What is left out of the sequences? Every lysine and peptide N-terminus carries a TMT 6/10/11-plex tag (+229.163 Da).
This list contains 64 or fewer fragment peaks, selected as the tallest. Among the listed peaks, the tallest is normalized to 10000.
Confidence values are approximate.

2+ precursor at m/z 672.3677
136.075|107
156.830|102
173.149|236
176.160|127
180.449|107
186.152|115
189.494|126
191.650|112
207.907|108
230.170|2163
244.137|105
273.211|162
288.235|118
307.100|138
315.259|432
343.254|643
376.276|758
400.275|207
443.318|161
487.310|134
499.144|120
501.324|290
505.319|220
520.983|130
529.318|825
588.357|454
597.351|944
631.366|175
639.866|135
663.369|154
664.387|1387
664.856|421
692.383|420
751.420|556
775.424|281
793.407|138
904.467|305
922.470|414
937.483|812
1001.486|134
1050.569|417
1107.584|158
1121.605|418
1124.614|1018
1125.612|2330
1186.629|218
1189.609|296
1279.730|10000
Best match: LGEYM(ox)EK
Match confidence: strong, 90%
Molecular formula: C54[13C]8H100N10[15N]2O18S; Monoisotopic mass: 1342.7208 Da; Error: +0.0 ppm; Share of listed intensity explained: 35%; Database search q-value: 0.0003; From protein: Niban apoptosis regulator 2 (NIBAN2, A0A8I3NCX0); Protein positions: 386-392; Taxon: Canis lupus
Fragment annotation:
* 136.075 = imm(Y)
* 230.170 = whole tag
* 315.259 = a_1
* 343.254 = b_1
* 376.276 = y_1
* 400.275 = b_2
* 487.310 = y_2-H2O
* 501.324 = a_3
* 505.319 = y_2
* 529.318 = b_3
* 588.357 = y_3-CH4SO
* 664.387 = a_4
* 692.383 = b_4
* 751.420 = y_4-CH4SO
* 775.424 = b_5-CH4SO
* 904.467 = b_6-CH4SO
* 937.483 = y_6-CH4SO
* 1001.486 = y_6

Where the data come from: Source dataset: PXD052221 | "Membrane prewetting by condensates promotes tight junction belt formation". Organism: Canis lupus familiaris. Proteolysis was carried out with trypsin. Data acquired on Orbitrap Fusion Lumos.